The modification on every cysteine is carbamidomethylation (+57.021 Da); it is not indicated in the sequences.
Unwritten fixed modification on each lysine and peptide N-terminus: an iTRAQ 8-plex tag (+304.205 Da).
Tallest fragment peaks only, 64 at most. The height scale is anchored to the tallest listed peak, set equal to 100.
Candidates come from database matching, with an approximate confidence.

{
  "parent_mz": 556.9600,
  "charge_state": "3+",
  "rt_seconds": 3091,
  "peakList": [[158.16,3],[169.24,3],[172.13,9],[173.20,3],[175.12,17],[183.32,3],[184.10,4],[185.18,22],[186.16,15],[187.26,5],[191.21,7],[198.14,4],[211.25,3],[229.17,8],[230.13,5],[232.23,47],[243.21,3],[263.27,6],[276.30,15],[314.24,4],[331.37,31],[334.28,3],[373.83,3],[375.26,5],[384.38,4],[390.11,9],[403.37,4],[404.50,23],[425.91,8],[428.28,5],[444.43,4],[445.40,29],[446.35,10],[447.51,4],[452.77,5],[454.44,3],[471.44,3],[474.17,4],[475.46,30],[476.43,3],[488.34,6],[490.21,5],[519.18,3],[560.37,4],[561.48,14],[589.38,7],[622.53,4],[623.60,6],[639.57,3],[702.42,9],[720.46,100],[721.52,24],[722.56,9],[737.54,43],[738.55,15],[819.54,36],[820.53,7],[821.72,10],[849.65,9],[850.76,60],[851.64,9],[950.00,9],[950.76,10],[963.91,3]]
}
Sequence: VAFDIVCDNVGR - high
Chemical formula: C65[13C]7H117N20[15N]O22S
Error: -1.6 ppm
Matched intensity: 64%
Backbone bonds with an ion: 11 of 11
From protein: FAS-associated death domain protein (Fadd, Q8R2E7)
Protein positions: 99-110
Precursor neutral mass: 1667.858 Da
Assigned peaks: {"175.12": "y1", "232.23": "y2", "331.37": "y3", "404.50": "b1", "445.40": "y4", "446.35": "y4 isotope", "475.46": "b2", "476.43": "b2 isotope", "560.37": "y5", "622.53": "b3", "702.42": "y6-H2O", "720.46": "y6", "721.52": "y6 isotope", "737.54": "b4", "738.55": "b4 isotope", "819.54": "y7", "820.53": "y7 isotope", "850.76": "b5", "851.64": "b5 isotope"}

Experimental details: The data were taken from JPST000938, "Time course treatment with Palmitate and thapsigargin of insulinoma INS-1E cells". The origin of the sample is Rattus rattus. Conditions of this sample: material: INS-1E insulinoma cells; strain: INS-1E. The protein sample was treated with trypsin for digestion. Fragmentation: CID; instrument: LTQ Orbitrap Velos. Fragment tolerance: 0.5 m/z.